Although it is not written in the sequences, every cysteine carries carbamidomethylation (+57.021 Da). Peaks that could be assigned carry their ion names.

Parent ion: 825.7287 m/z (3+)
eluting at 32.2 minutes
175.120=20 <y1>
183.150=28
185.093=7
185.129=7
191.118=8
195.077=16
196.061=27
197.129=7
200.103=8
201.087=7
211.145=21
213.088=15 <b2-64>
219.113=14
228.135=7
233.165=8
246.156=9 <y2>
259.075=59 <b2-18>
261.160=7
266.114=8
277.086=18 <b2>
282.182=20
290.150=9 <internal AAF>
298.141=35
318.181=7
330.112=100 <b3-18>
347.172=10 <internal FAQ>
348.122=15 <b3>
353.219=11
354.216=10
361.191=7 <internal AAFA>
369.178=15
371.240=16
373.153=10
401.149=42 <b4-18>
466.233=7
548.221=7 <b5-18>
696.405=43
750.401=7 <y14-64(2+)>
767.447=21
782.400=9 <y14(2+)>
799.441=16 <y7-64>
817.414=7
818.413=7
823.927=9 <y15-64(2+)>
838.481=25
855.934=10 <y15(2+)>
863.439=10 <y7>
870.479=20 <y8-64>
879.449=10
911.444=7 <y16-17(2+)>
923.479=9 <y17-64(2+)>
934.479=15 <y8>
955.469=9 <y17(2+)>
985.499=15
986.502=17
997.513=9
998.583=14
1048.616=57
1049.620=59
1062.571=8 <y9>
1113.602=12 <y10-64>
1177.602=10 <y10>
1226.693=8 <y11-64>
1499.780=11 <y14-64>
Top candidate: EM(+15.99)AAFAQFGSELDKATQM(+15.99)QLAR [0.99]
Calculated mass: 2474.1570 Da
Precursor error: +2.9 ppm
Intensity explained: 45%
Bond coverage: 11 of 21
Measured neutral mass: 2474.164 Da
Residues the ladder does not order: E1-M2, A4-F5, A6-Q7, G9-L12, T16-L20
Probably co-isolated: FLGVAAEEPAPAEAAPLAAPVEPVR, charge 3, m/z 824.78; its peaks: b2 261.160, b3 318.181, y3 371.240, y6 696.405, y7 767.447, b8 817.414, y8 838.481, b10 985.499, y10 1048.616

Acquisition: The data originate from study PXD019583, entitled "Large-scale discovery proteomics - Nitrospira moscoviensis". Sample source (organism): Nitrospira moscoviensis. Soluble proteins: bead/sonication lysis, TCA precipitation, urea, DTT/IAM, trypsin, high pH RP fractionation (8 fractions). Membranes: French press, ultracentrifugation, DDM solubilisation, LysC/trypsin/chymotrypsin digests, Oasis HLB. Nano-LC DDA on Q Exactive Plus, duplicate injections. Recorded for this sample: strain: M-1; genome: NZ_CP011801.1; material: cells; medium: NOB mineral salts medium with nitrite; setting: membrane bioreactor, steady state; extract: membrane protein fraction (DDM solubilised). The peptides result from digestion with trypsin.